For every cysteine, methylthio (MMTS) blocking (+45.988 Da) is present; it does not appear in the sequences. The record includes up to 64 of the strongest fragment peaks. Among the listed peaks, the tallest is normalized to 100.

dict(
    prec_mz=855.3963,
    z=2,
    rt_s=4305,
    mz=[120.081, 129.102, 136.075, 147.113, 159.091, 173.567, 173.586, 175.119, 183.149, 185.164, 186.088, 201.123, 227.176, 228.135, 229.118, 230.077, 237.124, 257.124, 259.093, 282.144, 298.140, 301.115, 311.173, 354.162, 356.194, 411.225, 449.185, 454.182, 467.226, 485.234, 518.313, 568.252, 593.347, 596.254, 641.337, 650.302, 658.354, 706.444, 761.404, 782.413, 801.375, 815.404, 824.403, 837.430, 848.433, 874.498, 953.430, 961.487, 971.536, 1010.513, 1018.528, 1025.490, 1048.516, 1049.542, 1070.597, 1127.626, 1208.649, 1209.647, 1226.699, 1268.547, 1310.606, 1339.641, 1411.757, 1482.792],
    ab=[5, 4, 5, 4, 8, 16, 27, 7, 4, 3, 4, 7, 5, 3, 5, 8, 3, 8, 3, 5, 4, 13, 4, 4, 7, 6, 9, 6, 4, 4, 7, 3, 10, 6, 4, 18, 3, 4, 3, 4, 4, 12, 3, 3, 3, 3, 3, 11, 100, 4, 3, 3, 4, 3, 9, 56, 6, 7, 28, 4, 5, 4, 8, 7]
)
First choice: NDAVDFSPTLPVTCGK
Probability correct: 90%
Formula: C73H116N18O25S2; Monoisotopic mass: 1708.7800 Da; Precursor error: -1.2 ppm; Matched intensity: 15%; Backbone bonds with an ion: 8 of 15; Order not shown by the fragments: N1-D2, D5-F6, P8-L10, P11-V12, T13-G15
Matched peaks: [(147.11, "y1"), (454.18, "y4"), (650.30, "y6"), (961.49, "y9"), (1048.52, "y10"), (1310.61, "y12"), (230.08, "b2"), (301.12, "b3"), (129.10, "y1-H2O"), (1339.64, "b13-H2O"), (120.08, "imm F")]
Probable co-eluting peptide: EVAGQVGVPLQDLMVR, charge 2, m/z 855.96; its peaks: y1 175.12, b2 229.12, b5 485.23, y4 518.31, y6 761.40, y8 971.54, y9 1070.60, y10 1127.63, y11 1226.70

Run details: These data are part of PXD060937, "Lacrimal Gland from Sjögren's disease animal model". Sample from Mus musculus. Sample conditions: material: lacrimal gland; strain: NOR/LtJ (NOD-derived); health: Sjögren's disease model (dry eye); time: 38 weeks of age; extract: urea lysate, S-Trap tryptic digest. The digestion used trypsin. How were the spectra acquired? On Orbitrap Fusion ETD, using HCD.